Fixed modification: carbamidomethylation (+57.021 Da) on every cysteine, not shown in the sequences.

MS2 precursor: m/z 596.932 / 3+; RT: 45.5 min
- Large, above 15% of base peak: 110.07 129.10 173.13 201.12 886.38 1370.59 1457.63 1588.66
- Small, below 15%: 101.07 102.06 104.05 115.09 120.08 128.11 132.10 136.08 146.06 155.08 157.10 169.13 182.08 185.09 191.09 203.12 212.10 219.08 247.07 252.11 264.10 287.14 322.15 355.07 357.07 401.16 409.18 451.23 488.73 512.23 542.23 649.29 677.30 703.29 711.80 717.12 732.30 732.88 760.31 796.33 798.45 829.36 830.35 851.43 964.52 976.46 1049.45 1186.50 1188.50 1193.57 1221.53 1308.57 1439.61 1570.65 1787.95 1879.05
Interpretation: SLMSPSHYGPPSFHNM [very strong, 99%]
Formula: C79H113N21O23S2
Calculated monoisotopic mass: 1787.7760 Da
Explained intensity: 72%
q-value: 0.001
Measured neutral mass: 1787.774 Da
Order taken from the database: S1-L2, P5-S6, P11-F13, N15-M16
Assignments: {"264.10": "y2", "401.16": "y3", "732.30": "y6", "829.36": "y7", "886.38": "y8", "1049.45": "y9", "1186.50": "y10", "1370.59": "y12", "1457.63": "y13", "1588.66": "y14", "201.12": "b2", "247.07": "y2-17", "1439.61": "y13-18", "1570.65": "y14-18", "173.13": "a2", "155.08": "GP internal", "157.10": "SP-28 internal", "185.09": "SP internal", "191.09": "MS-28 internal", "219.08": "MS internal", "252.11": "HN internal", "322.15": "PSH internal", "409.18": "SPSH internal", "542.23": "PSHYG internal", "104.05": "imm M", "110.07": "imm H", "120.08": "imm F", "136.08": "imm Y"}

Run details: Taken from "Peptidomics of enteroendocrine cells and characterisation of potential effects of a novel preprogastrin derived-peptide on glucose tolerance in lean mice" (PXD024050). Taxon: Mus musculus. No digest: the peptides were measured without adding a protease. Run on Q Exactive.